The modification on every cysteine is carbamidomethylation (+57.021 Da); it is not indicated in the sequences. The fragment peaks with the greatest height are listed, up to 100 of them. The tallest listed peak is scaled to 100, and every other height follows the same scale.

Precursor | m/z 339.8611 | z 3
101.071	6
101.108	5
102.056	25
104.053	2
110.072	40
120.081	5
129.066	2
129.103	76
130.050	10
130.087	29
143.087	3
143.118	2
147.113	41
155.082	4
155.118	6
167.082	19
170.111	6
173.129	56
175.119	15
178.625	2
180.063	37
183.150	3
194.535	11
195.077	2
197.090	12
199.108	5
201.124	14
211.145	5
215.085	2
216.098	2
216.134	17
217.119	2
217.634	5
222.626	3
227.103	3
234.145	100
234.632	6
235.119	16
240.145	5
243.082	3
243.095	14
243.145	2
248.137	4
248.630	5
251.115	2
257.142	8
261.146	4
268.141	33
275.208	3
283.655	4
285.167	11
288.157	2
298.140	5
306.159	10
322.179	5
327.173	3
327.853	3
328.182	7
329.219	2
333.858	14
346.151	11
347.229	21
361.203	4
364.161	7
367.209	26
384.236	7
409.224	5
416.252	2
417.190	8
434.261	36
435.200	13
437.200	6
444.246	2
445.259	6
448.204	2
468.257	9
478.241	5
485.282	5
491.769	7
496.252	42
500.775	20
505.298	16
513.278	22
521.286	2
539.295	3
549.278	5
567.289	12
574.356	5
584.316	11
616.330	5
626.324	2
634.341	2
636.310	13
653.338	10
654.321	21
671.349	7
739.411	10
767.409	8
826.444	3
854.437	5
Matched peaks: 147.113 y1+ | 234.145 y2+ | 347.229 y3+ | 434.261 y4+ | 217.634 y4++ | 505.298 y5+ | 634.341 y6+ | 367.209 y7++ | 445.259 y8++ | 285.167 b2+ | 143.087 b2++ | 384.236 b3+ | 513.278 b4+ | 257.142 b4++ | 584.316 b5+ | 671.349 b6+ | 129.103 y1-H2O+ | 130.087 y1-NH3+ | 216.134 y2-H2O+ | 217.119 y2-NH3+ | 329.219 y3-H2O+ | 416.252 y4-H2O+ | 616.330 y6-H2O+ | 268.141 b2-NH3+ | 496.252 b4-NH3+ | 248.137 b4-H2O++ | 248.630 b4-NH3++ | 567.289 b5-NH3+ | 283.655 b5-H2O++ | 653.338 b6-H2O+ | 654.321 b6-NH3+ | 327.173 b6-H2O++ | 767.409 b7-NH3+ | 854.437 b8-NH3+ | 101.071 a1+ | 485.282 a4+ | 333.858 precursor-H2O+++ | 173.129 internal SI-CO | 201.124 internal SI | 288.157 internal SIS | 101.108 immonium K | 102.056 immonium E
Assignment: QRVEASISK
Reliability: 99%
Runners-up: none
Modified residues: none; Calculated mass: 1016.5615 Da; Intensity explained: 63%

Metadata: Derived from Homo sapiens. Sample conditions: material: blood plasma; clinical group: obesity; extract: undepleted plasma digest. Proteins were subjected to digestion with trypsin. MS/MS fragmentation: HCD.